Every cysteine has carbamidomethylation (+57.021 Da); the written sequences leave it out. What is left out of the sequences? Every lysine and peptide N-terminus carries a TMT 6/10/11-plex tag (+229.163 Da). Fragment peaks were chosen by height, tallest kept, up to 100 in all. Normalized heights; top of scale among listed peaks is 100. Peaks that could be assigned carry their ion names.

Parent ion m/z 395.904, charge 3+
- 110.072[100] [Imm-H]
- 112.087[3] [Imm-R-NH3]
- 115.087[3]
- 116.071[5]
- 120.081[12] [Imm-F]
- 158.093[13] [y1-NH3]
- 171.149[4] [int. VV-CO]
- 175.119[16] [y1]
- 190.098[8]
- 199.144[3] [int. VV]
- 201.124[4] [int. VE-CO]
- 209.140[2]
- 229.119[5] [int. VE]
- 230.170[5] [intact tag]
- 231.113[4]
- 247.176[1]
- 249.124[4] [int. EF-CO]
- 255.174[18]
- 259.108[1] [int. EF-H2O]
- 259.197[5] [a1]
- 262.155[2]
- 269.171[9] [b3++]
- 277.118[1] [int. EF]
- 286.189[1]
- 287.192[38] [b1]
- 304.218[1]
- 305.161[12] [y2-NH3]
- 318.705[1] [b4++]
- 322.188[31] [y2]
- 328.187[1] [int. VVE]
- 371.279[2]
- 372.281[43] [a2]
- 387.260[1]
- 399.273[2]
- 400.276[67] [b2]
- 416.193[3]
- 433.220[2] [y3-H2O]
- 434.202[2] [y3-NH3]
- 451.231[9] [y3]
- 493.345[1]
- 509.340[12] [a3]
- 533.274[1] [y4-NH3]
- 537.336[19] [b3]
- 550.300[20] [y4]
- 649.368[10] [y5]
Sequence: GLHVVEFR (prob. 99%)
PTMs: only the fixed ones | Theoretical neutral mass: 1184.6869 Da | Share of listed intensity explained: 89% | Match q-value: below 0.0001 | Protein match: Small ribosomal subunit protein uS5m (Mrps5, Q99N87) | Residues: 369-376 | Observed mass: 1184.690 Da

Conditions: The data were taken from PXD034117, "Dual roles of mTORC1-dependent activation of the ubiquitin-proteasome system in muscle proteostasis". The sample under study is from Mus musculus. Sample details: material: skeletal muscle. Peptides were produced with trypsin as the protease. Instrument used: Q Exactive HF.